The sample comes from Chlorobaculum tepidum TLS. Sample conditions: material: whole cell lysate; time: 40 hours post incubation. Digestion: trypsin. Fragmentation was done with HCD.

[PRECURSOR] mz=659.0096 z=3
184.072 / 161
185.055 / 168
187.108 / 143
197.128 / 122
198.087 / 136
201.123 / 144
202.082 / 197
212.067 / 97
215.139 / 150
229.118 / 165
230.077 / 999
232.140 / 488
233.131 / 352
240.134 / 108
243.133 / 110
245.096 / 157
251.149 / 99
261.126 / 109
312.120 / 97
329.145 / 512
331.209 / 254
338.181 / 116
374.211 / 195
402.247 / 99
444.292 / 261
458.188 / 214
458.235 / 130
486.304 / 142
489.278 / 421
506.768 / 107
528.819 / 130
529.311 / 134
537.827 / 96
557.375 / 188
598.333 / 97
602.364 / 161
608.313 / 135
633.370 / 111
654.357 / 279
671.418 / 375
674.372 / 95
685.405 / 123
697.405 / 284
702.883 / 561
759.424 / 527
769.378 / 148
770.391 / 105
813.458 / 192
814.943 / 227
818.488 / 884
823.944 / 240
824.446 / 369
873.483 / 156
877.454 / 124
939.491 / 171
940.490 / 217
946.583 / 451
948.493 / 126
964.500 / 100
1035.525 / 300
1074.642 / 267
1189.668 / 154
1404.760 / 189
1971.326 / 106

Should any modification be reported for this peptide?
No, none to report.

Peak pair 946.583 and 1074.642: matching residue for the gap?
The residue mass of glutamine (Q) is 128.059, which matches the gap of 128.059.

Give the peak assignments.
232.14  y2
331.21  y3
444.29  y4
557.38  y5
671.42  y6
818.49  y7
946.58  y8
1074.64  y9
537.83  y9²⁺
1189.67  y10
674.37  y12²⁺
1404.76  y13
702.88  y13²⁺
759.42  y14²⁺
823.94  y15²⁺
873.48  y16²⁺
230.08  b2
329.15  b3
458.19  b4
529.31  y9-NH3²⁺
814.94  y15-H2O²⁺
212.07  b2-H2O
312.12  b3-NH3
202.08  a2
215.14  int(EL-CO)
229.12  int(VE)
243.13  int(EL)
824.45  y15²⁺ iso1

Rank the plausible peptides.
NDVELGGTDQKFNLLVGR
Confidence: 90%
Probable co-eluting peptide: VTHLFVPM(ox)ASGAM(ox)ISGIGR, 3+, precursor 659.34. Ions: b2 201.12, b3 338.18, y4 402.25, y5 489.28, b5 598.33, y6 602.36, b6 697.41, y9 877.45, y11 1035.53